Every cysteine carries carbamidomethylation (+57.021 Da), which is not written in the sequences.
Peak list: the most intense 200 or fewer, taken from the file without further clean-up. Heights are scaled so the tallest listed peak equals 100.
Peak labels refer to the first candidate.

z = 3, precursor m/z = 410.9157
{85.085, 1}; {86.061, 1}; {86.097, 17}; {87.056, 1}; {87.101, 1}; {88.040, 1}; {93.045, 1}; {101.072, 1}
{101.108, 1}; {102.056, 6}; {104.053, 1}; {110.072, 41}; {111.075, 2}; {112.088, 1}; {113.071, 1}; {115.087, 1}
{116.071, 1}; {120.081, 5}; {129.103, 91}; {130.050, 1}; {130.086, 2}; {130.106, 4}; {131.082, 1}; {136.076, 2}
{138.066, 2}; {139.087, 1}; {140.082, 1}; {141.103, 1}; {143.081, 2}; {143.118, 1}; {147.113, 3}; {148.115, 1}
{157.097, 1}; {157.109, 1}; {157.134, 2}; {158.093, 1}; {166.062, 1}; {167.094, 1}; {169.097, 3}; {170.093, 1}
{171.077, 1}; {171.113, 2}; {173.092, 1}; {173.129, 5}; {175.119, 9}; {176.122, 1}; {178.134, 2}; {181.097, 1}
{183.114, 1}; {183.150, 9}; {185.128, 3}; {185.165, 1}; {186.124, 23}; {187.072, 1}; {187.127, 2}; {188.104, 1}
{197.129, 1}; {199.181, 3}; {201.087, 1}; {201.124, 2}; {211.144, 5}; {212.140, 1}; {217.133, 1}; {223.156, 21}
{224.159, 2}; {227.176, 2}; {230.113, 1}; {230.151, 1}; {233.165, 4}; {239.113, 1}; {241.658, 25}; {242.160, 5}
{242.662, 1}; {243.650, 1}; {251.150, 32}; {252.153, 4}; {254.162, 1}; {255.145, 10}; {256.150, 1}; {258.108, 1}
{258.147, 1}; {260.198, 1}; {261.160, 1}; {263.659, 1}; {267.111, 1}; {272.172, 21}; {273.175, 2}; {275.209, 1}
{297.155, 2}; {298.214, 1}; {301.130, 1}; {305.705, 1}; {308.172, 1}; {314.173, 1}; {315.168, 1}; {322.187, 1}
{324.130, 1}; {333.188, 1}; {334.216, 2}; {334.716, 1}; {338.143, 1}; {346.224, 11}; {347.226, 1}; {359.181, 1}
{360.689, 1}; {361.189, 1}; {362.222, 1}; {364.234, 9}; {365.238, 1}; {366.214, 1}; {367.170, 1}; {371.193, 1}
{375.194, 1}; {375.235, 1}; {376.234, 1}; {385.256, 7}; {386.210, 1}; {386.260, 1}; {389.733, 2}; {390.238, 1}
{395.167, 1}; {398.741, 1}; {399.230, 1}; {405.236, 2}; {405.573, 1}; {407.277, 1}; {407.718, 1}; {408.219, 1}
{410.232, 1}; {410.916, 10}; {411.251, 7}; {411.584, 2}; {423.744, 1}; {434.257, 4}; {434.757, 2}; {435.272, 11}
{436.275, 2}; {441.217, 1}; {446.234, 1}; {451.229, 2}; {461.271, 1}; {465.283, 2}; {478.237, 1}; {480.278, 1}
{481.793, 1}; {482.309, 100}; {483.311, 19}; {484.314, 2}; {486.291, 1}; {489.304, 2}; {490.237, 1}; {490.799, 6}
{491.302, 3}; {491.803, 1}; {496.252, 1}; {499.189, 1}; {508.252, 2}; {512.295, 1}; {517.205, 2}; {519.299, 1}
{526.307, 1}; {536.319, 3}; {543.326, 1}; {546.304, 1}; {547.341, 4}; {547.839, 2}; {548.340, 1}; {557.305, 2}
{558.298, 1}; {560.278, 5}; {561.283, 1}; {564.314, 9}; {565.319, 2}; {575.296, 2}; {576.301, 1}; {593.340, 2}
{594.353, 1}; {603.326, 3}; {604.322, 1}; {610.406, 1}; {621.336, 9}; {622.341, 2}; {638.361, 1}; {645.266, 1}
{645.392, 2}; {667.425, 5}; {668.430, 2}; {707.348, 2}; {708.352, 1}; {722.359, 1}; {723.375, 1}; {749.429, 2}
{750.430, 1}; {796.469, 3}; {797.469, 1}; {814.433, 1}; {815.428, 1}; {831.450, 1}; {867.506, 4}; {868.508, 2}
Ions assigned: 482.31 = y4, 110.07 = imm. H, 251.15 = b2, 241.66 = y4++, 186.12 = internal-GK, 223.16 = a2, 272.17 = y2, 483.31 = y4 M+1, 86.10 = imm. L/I, 435.27 = b4, 346.22 = b3-H2O, 410.92 = p+++, 255.15 = y2-NH3, 183.15 = internal-PL-CO, 364.23 = b3, 621.34 = b6, 564.31 = b5, 175.12 = y1, 385.26 = y3, 411.25 = p+++ M+1, 490.80 = y9++, 102.06 = imm. E, 211.14 = internal-PL, 667.43 = y6, 242.16 = y4++ M+1, 547.34 = y10++, 434.26 = y8++, 252.15 = b2 M+1, 867.51 = y8, 536.32 = a5, 491.30 = y9++ M+1, 199.18 = internal-LL-CO, 185.13 = internal-LA, 796.47 = y7, 603.33 = b6-H2O, 389.73 = y7-H2O++, 565.32 = b5 M+1, 227.18 = internal-LL, 273.18 = y2 M+1, 436.28 = b4 M+1, 593.34 = a6, 405.24 = p-NH3+++, 224.16 = a2 M+1, 157.13 = internal-LA-CO, 547.84 = y10++ M+1, 622.34 = b6 M+1, 668.43 = y6 M+1, 334.22 = y6++, 411.58 = p+++ M+2, 297.16 = internal-EGK-H2O, 749.43 = b7, 434.76 = y8++ M+1, 465.28 = y4-NH3, 111.08 = imm. H M+1, 187.13 = internal-GK M+1, 868.51 = y8 M+1, 484.31 = y4 M+2, 347.23 = b3-H2O M+1, 298.21 = internal-LLA, 258.11 = internal-AEG, 305.71 = y5++, 405.57 = p-NH3+++ M+1, 365.24 = b3 M+1, 315.17 = internal-EGK, 158.09 = y1-NH3, 546.30 = b5-H2O, 371.19 = internal-LAEG, 386.26 = y3 M+1, 398.74 = y7++, 112.09 = imm. R-NH3, 366.21 = b7-H2O++, 491.80 = y9++ M+2, 797.47 = y7 M+1, 407.28 = a4, 201.09 = internal-AE, 386.21 = internal-AEGK, 101.11 = imm. K, 314.17 = internal-LAE, 423.74 = b8++, 610.41 = y5, 87.10 = imm. L/I M+1, 157.11 = y1-H2O, 256.15 = y2-NH3 M+1, 187.07 = internal-EG, 594.35 = a6 M+1, 173.09 = internal-AE-CO, 254.16 = y2-H2O, 176.12 = y1 M+1, 604.32 = b6-H2O M+1, 334.72 = y6++ M+1, 242.66 = y4++ M+2, 390.24 = y7-H2O++ M+1, 750.43 = b7 M+1, 481.79 = y9-H2O++, 548.34 = y10++ M+2
Best candidate: HLLAEGKPLPR - 99%
Modifications: none; Elemental formula: C56H95N17O14; Calculated mass: 1229.7244 Da; Intensity explained: 73%; Cleavages seen: 10 of 10; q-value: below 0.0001; From protein: Replication-associated recombination protein A (GPY51_00385, A0A6L9JEJ0); Location: 33-43; Observed mass: 1229.725 Da

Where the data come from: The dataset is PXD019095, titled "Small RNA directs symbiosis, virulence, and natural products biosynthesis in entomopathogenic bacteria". Sample species: Photorhabdus laumondii. Protease: trypsin. Tandem mass spectra were obtained on Q Exactive.